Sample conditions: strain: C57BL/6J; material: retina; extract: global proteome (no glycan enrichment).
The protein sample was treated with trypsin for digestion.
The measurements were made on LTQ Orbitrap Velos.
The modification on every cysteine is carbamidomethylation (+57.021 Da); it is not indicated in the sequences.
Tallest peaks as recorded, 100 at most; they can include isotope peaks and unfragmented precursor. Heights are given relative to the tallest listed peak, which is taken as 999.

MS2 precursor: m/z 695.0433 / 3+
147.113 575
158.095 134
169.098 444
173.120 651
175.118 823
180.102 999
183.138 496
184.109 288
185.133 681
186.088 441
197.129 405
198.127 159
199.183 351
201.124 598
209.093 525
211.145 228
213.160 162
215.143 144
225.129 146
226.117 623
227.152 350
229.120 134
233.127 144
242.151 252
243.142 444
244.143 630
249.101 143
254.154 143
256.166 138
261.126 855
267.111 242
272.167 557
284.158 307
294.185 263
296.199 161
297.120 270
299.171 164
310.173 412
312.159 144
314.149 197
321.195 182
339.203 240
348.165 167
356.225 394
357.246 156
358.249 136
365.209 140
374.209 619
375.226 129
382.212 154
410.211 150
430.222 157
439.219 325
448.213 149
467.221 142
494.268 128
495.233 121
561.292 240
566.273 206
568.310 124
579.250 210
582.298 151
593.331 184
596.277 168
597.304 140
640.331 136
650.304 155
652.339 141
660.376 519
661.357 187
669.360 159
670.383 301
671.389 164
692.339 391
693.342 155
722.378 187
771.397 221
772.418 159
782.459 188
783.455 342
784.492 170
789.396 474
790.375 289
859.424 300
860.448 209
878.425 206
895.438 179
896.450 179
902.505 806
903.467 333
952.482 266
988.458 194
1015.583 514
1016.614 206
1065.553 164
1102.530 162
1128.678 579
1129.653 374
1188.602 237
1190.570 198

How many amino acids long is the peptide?
Length: 18 residues.

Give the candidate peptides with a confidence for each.
NKLQGQLLSIEHEVEAFK (prob. 99%)

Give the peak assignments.
y1 at 147.113, b2-NH3 at 226.117, b2 at 243.142, y2 at 294.185, b3-NH3 at 339.203, b3 at 356.225, y7^2 at 430.222, y4 at 494.268, y5 at 593.331, b6-NH3 at 652.339, b6 at 669.360, y6 at 722.378, b7 at 782.459, y7 at 859.424, y8 at 988.458, y10 at 1188.602

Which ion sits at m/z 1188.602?
m/z 1188.602 is due to y10, that is, the last 10 residues (SIEHEVEAFK), charge 1+.

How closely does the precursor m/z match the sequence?
The expected m/z is 695.0443, making the error -1.4 ppm.